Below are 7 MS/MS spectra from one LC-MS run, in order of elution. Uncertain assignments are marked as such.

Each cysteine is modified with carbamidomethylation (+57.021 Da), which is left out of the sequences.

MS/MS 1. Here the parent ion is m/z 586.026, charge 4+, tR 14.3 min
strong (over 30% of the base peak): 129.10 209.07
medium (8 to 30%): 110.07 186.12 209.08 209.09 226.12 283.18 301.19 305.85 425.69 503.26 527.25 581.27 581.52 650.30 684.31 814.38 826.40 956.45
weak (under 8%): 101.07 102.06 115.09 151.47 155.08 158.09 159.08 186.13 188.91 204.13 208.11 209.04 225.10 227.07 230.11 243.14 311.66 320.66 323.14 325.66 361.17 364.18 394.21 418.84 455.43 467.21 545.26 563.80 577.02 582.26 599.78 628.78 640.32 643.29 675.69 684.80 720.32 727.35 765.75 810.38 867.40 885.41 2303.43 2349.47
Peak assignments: y4 at 503.26, y5 +H at 640.32, y5++ at 320.66, y6 +S at 727.35, y6++ at 364.18, y7 +S at 814.38, y8 +A at 885.41, y9 +A at 956.45, y12++ +GGQ at 599.78, y13++ +S at 643.29, b8 at 867.40, b13++ at 628.78, y1-NH3 at 158.09, y5-H2O++ at 311.66, b6-NH3 at 650.30, b6-NH3++ at 325.66, b7-NH3++ at 361.17, b8-NH3++ at 425.69, b14-NH3++ at 684.31, a1 at 101.07, parent-H2O++++ at 581.27, parent-NH3++++ at 581.52, internal AAS at 230.11, E immonium at 102.06, H immonium at 110.07
Proposed peptide: QSGTRHAETSSGGQAASSHEQAR picked at isotope +1
Confidence: probable
Calculated mass: 2339.0599 Da
Share of listed intensity explained: 31%
Organism: Homo sapiens

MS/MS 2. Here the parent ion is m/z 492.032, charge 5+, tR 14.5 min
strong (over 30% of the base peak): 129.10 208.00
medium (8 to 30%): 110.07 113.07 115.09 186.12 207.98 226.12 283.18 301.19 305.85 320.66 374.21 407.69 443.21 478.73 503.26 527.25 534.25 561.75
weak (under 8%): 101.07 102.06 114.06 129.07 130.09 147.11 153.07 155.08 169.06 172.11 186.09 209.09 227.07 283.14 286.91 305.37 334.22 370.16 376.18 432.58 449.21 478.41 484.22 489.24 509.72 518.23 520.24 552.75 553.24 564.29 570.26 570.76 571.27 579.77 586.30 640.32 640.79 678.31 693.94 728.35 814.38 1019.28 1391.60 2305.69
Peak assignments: y3 +QAR at 374.21, y4 +E at 503.26, y5 +H at 640.32, y5++ at 320.66, y7 +SS at 814.38, y7++ at 407.69, y8++ +A at 443.21, y9++ +A at 478.73, b8++ at 449.21, y10-H2O++ at 534.25, b7-NH3++ at 376.18, b9-NH3++ at 484.22, b10-H2O++ at 527.25, b11-H2O++ at 570.76, a1 at 101.07, E immonium at 102.06, H immonium at 110.07
Proposed peptide: QSGTRHTESSSRGQ(deam)AASSHEQAR
Confidence: possible
Alternative assignments: Q(deam)SGTRHTESSSRGQAASSHEQAR [unlikely]
Organism: Homo sapiens

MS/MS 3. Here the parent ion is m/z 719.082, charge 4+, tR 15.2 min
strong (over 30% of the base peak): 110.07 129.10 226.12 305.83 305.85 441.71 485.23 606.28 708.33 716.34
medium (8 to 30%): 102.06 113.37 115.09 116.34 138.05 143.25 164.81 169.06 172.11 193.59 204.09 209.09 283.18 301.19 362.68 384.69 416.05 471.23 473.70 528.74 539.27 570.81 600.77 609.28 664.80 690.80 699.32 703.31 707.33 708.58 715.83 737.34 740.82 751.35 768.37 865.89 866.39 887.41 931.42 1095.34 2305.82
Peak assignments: y6 at 606.28, y14++ at 737.34, b5 at 539.27, b7 +TQ at 768.37, b7++ at 384.69, b8++ +N at 441.71, b9++ +S at 485.23, b10++ +S at 528.74, b12++ +SG at 600.77, b13++ +Q at 664.80, b7-NH3 at 751.35, E immonium at 102.06, H immonium at 110.07
Proposed peptide: SGTRHTQNSSSGQAASSHEQ(deam)ARSSAGER picked at isotope +1
Confidence: likely
Alternative assignments: SGTRHTQNSSSGQAASSHEQARSSAGER picked at isotope +2 [unlikely]
Organism: Homo sapiens

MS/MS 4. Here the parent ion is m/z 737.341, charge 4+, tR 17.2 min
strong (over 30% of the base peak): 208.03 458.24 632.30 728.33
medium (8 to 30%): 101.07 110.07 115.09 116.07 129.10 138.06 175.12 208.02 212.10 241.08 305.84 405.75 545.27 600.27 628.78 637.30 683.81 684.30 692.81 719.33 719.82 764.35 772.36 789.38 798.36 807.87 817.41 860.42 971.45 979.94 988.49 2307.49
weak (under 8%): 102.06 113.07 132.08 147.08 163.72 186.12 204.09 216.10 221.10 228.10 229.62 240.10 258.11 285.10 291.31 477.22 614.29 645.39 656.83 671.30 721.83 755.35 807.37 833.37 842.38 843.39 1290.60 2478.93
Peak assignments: y1 +R at 175.12, y4 +PGE at 458.24, y4++ at 229.62, y5 +S at 545.27, y6 +S at 632.30, y9 +Q(deam)AR at 988.49, b2 +QS at 216.10, b12++ at 600.27, b13++ +G at 628.78, b14++ +Q at 692.81, b15++ +A at 728.33, b17++ +AS at 807.37, y6-H2O at 614.29, y9-NH3 at 971.45, y15-H2O++ at 772.36, b14-H2O++ at 683.81, b14-NH3++ at 684.30, b15-H2O++ at 719.33, b15-NH3++ at 719.82, b17-H2O++ at 798.36, b18-NH3++ at 842.38, a1 at 101.07, internal QE-H2O at 240.10, internal QE at 258.11, E immonium at 102.06, H immonium at 110.07, b17++ isotope at 807.87
Proposed peptide: QSGTRHAETSSGGQAASSQEQ(deam)ARSSPGER picked at isotope +1
Confidence: likely
Alternative assignments: QSGTRHAETSSGGQAASSQ(deam)EQARSSPGER picked at isotope +1 [unlikely]
Organism: Homo sapiens

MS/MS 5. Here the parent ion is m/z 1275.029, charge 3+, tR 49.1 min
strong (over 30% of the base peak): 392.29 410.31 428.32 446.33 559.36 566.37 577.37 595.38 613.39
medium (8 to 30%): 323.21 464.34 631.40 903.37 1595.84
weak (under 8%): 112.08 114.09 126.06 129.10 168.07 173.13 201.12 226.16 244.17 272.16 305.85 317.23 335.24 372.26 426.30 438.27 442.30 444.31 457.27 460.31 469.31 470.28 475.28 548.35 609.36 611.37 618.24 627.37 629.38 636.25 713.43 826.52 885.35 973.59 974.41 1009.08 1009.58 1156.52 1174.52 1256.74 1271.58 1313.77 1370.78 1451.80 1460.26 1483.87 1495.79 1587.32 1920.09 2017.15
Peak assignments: y2 +PK at 244.17, y3 +K at 372.26, y4 +P at 469.31, y5 +P at 566.37, y6 +F at 713.43, y7 +I at 826.52, y8 +F at 973.59, y11 +PSV at 1256.74, y12 +G at 1313.77, y13 +G at 1370.78, y14 +L at 1483.87, y1-H2O at 129.10, y2-H2O at 226.16, b11-H2O++ at 629.38
Proposed peptide: RIEPRIPKPSTPPGSSCPPGN(deam)ILGGPSVFIFPPKPK
Confidence: likely
Alternative assignments: RIEPRIPKPSTPPGSSCPPGNILGGPSVFIFPPKPK picked at isotope +1 [unlikely]

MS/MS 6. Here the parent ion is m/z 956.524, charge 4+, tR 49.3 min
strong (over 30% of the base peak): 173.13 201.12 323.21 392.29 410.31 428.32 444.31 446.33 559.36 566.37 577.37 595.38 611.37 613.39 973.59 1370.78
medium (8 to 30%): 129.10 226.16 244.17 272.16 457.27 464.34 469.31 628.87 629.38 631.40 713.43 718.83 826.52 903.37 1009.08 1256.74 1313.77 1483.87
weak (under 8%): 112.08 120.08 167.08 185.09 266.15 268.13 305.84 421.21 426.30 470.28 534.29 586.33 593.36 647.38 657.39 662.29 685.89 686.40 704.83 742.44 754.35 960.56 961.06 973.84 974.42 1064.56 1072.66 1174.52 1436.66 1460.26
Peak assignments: y2 +PK at 244.17, y4 +PK at 469.31, y5 +P at 566.37, y6 +F at 713.43, y7 +I at 826.52, y8 +F at 973.59, y9 +V at 1072.66, y11 +PS at 1256.74, y11++ at 628.87, y12 +G at 1313.77, y12++ at 657.39, y13 +G at 1370.78, y13++ at 685.89, y14 +L at 1483.87, y14++ at 742.44, y1-H2O at 129.10, y2-H2O at 226.16, b11-H2O++ at 629.38, internal PKP at 323.21, internal FPPK at 470.28, F immonium at 120.08, y13++ isotope at 686.40
Proposed peptide: RIEPRIPKPSTPPGSSCPPGN(deam)ILGGPSVFIFPPKPK
Confidence: probable
Alternative assignments: RIEPRIPKPSTPPGSSCPPGNILGGPSVFIFPPKPK picked at isotope +1 [unlikely]
Calculated mass: 3822.0655 Da
Share of listed intensity explained: 29%

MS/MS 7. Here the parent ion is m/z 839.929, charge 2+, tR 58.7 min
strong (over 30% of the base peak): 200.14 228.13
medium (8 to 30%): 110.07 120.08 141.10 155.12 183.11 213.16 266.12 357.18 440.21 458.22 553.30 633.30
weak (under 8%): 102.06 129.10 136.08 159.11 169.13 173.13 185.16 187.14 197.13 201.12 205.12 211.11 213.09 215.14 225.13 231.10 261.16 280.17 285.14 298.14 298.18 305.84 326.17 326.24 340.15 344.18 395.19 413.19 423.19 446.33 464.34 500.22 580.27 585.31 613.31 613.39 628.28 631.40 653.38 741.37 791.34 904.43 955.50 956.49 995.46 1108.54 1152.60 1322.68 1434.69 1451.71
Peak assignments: y2 +SV at 205.12, y5 +HQY at 633.30, y8 +NTF at 995.46, y9 +I at 1108.54, y11 +TI at 1322.68, y12 +E at 1451.71, b2 +NI at 228.13, b3 +E at 357.18, b4 +T at 458.22, y12-NH3 at 1434.69, b2-NH3 at 211.11, b3-NH3 at 340.15, b4-H2O at 440.21, b5-H2O at 553.30, a2 at 200.14, internal TI-CO at 187.14, internal TI-H2O at 197.13, internal ET-H2O at 213.09, internal TI at 215.14, internal ET at 231.10, internal HQ at 266.12, internal FH at 285.14, internal IET-H2O at 326.17, internal IET at 344.18, internal FHQ at 413.19, internal NTFH at 500.22, E immonium at 102.06, H immonium at 110.07, F immonium at 120.08, Y immonium at 136.08
Proposed peptide: NIETIINTFHQYSV
Confidence: confident
Calculated mass: 1677.8362 Da
Share of listed intensity explained: 69%
Organism: Homo sapiens

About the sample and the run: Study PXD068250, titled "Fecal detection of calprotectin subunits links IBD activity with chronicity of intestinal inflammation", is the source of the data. Species of origin: Homo sapiens. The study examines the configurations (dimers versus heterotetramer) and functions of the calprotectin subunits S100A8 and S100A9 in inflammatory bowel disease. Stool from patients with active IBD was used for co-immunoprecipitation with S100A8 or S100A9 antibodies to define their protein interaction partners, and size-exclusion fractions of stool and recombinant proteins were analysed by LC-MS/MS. Digestion enzyme: trypsin. Acquired on Orbitrap Eclipse with HCD.